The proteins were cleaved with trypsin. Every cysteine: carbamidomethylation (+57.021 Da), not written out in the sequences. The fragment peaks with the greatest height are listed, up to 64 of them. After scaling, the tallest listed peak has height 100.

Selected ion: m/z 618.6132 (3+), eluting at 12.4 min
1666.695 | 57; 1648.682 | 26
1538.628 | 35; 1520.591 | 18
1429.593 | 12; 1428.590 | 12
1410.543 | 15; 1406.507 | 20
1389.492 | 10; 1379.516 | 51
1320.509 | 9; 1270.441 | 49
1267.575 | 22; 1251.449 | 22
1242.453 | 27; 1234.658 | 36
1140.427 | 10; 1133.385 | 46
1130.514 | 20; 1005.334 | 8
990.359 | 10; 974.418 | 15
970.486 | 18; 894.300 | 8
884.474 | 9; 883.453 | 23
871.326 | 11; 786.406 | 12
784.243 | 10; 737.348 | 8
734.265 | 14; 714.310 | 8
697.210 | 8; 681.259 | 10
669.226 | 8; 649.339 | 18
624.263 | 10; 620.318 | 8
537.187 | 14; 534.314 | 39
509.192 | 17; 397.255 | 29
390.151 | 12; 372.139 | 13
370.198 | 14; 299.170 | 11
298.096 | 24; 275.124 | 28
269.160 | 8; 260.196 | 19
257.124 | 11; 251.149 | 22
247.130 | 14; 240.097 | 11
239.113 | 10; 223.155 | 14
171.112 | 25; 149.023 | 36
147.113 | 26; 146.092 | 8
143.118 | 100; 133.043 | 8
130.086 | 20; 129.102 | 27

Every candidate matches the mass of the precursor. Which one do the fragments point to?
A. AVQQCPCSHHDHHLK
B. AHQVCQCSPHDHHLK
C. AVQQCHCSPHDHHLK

C - AVQQCHCSPHDHHLK. Number of matched b and y ions: 11 for A, 10 for B and 14 for C.

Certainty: very high
Annotation: y1-H2O = 129.102, y1-NH3 = 130.086, C(cam) immonium = 133.043, a2 = 143.118, y1 = 147.113, b2 = 171.112, y2 = 260.196, b3 = 299.170, int. HDH = 390.151, y3 = 397.255, y4 = 534.314, int. PHDHH = 624.263, y5 = 649.339, y11^2 = 714.310, int. PHDHHL = 737.348, y6 = 786.406, y7 = 883.453, y8 = 970.486, y9 = 1130.514, y10 = 1267.575, b11 = 1320.509, y12-NH3 = 1538.628, y13-NH3 = 1666.695